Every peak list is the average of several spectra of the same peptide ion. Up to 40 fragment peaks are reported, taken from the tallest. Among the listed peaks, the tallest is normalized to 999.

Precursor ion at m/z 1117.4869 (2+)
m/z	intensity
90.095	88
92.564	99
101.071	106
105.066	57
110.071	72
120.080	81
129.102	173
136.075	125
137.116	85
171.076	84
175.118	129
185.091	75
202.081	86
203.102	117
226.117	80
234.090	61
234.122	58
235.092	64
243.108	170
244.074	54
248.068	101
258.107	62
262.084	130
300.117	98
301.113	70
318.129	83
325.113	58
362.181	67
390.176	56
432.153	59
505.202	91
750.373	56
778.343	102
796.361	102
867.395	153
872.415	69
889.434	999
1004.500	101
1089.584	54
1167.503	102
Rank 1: GANFDKYAGQDIVSNASC[Carbamidomethyl]TTN[Deamidated]
Chance of being right: 0.75
Alternative assignments: GANFDKYAGQDIVSN[Deamidated]ASC[Carbamidomethyl]TTN - 0.15
The site of the modification is ambiguous.
From protein: Glyceraldehyde-3-phosphate dehydrogenase A (gapA, P0A9B2); Location: 133-153; Organism: Escherichia coli
Marked peaks, taking the likeliest candidate: 235.092: y2, 243.108: b3, 390.176: b4, 505.202: b5, 796.361: b7, 867.395: b8, 1167.503: b11, 318.129: y3-H2O, 778.343: b7-H2O, 101.071: a2, 362.181: a4, 301.113: int. GQD, 120.080: imm F, 136.075: imm Y

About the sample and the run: This sample is of Escherichia coli origin. Fragment ions were generated by HCD.